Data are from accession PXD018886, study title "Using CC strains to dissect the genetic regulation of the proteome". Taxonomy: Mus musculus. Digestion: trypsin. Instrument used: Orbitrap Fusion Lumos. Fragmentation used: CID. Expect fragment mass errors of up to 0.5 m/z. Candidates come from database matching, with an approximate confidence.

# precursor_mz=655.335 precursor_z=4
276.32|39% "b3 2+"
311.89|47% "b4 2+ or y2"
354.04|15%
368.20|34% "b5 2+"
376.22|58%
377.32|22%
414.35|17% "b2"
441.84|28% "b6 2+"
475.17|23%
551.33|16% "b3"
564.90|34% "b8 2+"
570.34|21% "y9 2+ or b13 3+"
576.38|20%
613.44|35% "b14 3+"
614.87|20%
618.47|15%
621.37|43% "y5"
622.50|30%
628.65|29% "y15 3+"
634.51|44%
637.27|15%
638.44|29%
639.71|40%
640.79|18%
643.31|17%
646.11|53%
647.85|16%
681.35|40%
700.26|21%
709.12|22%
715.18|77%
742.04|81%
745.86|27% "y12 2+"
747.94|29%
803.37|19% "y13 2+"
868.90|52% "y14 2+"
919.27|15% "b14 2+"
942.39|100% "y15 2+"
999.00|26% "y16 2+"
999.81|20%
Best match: [TMT6plex]-IAHALFMDITHDNEC[Carbamidomethyl]PIVHR
Match confidence: high
Not ruled out: -
Calculated mass: 2617.3096 Da; Share of listed intensity explained: 45%; Bonds covered: 9 of 19; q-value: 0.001; Source protein: Glycogen debranching enzyme (Agl, F8VPN4); Residues: 616-635; Measured neutral mass: 2617.311 Da; Specificity: one end was not made by the enzyme; Residues whose order the peaks leave open: I1-A2, I9-E14, P16-R20